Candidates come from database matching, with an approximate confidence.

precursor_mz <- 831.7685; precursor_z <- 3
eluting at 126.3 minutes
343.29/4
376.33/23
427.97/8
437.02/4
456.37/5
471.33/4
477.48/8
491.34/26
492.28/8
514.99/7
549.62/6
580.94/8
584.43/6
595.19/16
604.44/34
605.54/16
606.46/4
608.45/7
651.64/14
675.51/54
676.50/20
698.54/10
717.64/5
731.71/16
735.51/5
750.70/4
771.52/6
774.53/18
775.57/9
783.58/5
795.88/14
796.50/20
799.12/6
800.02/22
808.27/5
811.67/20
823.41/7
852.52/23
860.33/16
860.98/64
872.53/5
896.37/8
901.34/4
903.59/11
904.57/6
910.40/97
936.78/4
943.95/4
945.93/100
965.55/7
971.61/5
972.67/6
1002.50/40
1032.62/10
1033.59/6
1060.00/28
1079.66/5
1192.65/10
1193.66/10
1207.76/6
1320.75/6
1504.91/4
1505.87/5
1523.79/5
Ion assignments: y1 +K[+229.1629] = 376.33 | y2 +D = 491.34 | y3 +L = 604.44 | y4 +A = 675.51 | y5 +V = 774.53 | y6 +E = 903.59 | y7 +E = 1032.62 | y8 +C[+57.0215] = 1192.65 | y12++ = 811.67 | b3 +[+229.1629]-AAV = 471.33 | b4 +H = 608.45 | b5 +Y = 771.52 | b6 +T = 872.53 | b6++ = 437.02 | b7 +V = 971.61 | b8++ +G = 514.99 | b9++ +C[+57.0215] = 595.19 | b10++ +L = 651.64 | b12++ +C[+57.0215]E = 795.88 | b13++ +E = 860.33 | b14++ +V = 910.40 | b15++ +A = 945.93 | b16++ +L = 1002.50 | b17++ +D = 1060.00 | b6-H2O++ = 427.97 | b11++ or y17+++ = 731.71 | y2 isotope = 492.28 | y3 isotope = 605.54 | y4 isotope = 676.50 | y5 isotope = 775.57 | y6 isotope = 904.57 | y7 isotope = 1033.59
Match: [+229.1629]-AAVHYTVGC[+57.0215]LC[+57.0215]EEVALDK[+229.1629] (confident)
Mods: a TMT 6/10/11-plex tag on the N-terminus, carbamidomethylation on C9, carbamidomethylation on C11 and a TMT 6/10/11-plex tag on K18 | Elemental formula: C103[13C]8H179N25[15N]2O33S2 | Theoretical neutral mass: 2492.2809 Da | Share of listed intensity explained: 69% | Protein: Centromere protein S (CENPS, Q8N2Z9) | Residues: 21-38 | Protein's organism: Homo sapiens | Residues the ladder does not order: A1-V3

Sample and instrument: Sample species: Homo sapiens. Experimental condition: run type: fraction series; strain: Jurkat; material: cells; health: T-cell acute lymphoblastic leukemia cell line; time: 4 hours; tmt channels: vehicle (DMSO) x3, ALV1 1 µM, ALV2 1 µM; fraction: 10. Proteins were subjected to digestion with trypsin. MS instrument: Orbitrap Fusion Lumos | fragmentation: CID. Expect fragment mass errors of up to 0.5 m/z.